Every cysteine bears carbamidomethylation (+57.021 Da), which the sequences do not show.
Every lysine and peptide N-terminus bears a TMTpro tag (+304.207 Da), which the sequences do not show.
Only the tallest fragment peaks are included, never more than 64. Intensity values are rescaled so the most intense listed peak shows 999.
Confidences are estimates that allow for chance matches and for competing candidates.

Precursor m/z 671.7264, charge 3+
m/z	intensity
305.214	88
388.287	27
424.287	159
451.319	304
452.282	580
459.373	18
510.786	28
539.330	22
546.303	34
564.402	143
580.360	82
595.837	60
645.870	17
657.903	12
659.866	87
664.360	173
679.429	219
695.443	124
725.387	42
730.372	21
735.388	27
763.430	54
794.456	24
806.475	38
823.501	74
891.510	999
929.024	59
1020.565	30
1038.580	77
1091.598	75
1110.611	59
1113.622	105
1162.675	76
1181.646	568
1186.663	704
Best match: RTVETEAVQMLK (confidence 99%)
Error: -0.6 ppm
Share of listed intensity explained: 22%
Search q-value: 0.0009
From protein: Serine/threonine-protein phosphatase 2A 56 kDa regulatory subunit delta isoform (PPP2R5D, Q14738)
Neutral mass: 2012.157 Da
Order not fixed by the main ion series: R1-E6
Fragment annotation:
305.214: intact tag
451.319: y1
510.786: b6^2
546.303: b7^2
564.402: y2
595.837: b8^2
659.866: b9^2
695.443: y3
725.387: b10^2
806.475: y4-NH3
823.501: y4
1020.565: b6
1091.598: b7

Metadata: The sample analysed here came from Homo sapiens. Sample conditions: run type: fraction series; extract: whole proteome (no phospho-enrichment); tmt channels: vehicle (DMSO) or ALK inhibitor (AL1), monoculture or coculture with fibroblasts, 4 replicates each; fraction: 15. The digestion used trypsin. Acquisition was done on Q Exactive.